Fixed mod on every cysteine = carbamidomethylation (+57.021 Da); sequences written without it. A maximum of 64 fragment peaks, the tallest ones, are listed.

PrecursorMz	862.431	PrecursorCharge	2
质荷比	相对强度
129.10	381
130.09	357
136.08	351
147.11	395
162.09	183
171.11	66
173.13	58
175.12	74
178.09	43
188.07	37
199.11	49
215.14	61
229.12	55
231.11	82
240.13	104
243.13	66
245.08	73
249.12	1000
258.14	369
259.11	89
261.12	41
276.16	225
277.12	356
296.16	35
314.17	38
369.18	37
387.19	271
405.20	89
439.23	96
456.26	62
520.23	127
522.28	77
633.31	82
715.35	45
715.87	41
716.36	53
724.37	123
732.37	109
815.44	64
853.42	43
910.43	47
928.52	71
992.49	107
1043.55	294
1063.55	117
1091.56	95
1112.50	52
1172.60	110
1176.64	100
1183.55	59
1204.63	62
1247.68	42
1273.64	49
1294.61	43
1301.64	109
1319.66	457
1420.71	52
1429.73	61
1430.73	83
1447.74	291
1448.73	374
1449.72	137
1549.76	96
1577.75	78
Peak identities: {"129.10": "y1-H2O", "130.09": "y1-NH3", "136.08": "immonium Y", "147.11": "y1", "162.09": "a1", "171.11": "internal-PT-CO", "199.11": "internal-PT", "229.12": "internal-LD", "245.08": "internal-DE", "249.12": "a2", "258.14": "y2-H2O", "259.11": "b2-H2O", "261.12": "internal-PY", "276.16": "y2", "277.12": "b2", "387.19": "y3-H2O", "405.20": "y3", "456.26": "internal-PTTR", "520.23": "y4", "633.31": "y5", "715.87": "y12-NH3(2+)", "716.36": "y12-NH3(2+) 13C", "724.37": "y12(2+)", "732.37": "b6", "853.42": "parent-H2O(2+)", "992.49": "b8", "1063.55": "a9", "1091.56": "b9", "1176.64": "a10", "1204.63": "b10", "1301.64": "b11-H2O", "1319.66": "b11", "1429.73": "y12-H2O", "1430.73": "y12-NH3", "1447.74": "y12", "1549.76": "a13", "1577.75": "b13"}
Candidate: [+26.0157]-YSPTTRPYVLDEEK
Match probability: 0.90
Close rivals: none
PTMs: an acetaldehyde adduct on the N-terminus
Theoretical neutral mass: 1722.8465 Da
Cleavages seen: 8 of 13
Source protein: Oligopeptide/dipeptide ABC transporter, periplasmic peptide-binding protein, putative (TDE_0985, Q73P15)
Residues: 250-263
Organism: Treponema denticola
Measured neutral mass: 1722.847 Da

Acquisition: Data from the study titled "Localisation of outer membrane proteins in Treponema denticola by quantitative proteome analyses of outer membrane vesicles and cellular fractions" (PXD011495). In terms of species, the sample is from Treponema denticola ATCC 35405. Conditions of this sample: strain: ATCC 35405. Enzyme used for proteolysis: trypsin. The experiment used Q Exactive as its mass spectrometer.